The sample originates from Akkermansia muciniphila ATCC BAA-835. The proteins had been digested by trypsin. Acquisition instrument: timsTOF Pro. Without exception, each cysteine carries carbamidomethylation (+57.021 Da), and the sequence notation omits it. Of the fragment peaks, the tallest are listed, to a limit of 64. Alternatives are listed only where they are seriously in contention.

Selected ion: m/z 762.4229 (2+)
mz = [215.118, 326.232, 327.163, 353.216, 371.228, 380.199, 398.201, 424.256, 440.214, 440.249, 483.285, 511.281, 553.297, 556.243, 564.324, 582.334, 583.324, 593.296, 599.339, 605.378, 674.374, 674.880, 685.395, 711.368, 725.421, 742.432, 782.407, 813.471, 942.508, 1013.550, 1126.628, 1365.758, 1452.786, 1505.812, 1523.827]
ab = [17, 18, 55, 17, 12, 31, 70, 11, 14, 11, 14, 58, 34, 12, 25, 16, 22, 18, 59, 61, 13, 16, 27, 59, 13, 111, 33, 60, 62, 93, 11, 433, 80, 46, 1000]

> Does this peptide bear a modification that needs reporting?
No modifications to list.

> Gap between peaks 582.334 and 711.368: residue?
They sit 129.034 apart, and that matches glutamate (E) (residue mass 129.043).

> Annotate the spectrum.
b4+ 327.163
int. PAAL 353.216
b5-H2O+ 380.199
b5+ 398.201
int. PAALA 424.256
b6+ 511.281
int. PAALAE 553.297
b7-H2O+ 564.324
b7+ 582.334
y11++ 599.339
y5+ 605.378
y13-H2O++ 674.374
y13-NH3++ 674.880
b8+ 711.368
y6-NH3+ 725.421
y6+ 742.432
b9+ 782.407
y7+ 813.471
y8+ 942.508
y9+ 1013.550
y10+ 1126.628
y13+ 1365.758
y14+ 1452.786
prec+ 1523.827

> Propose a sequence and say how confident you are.
ASPAALAEAHFLLGR
Confidence in the match: 90%

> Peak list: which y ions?
y5, y6, y7, y8, y9, y10, y11, y13 and y14.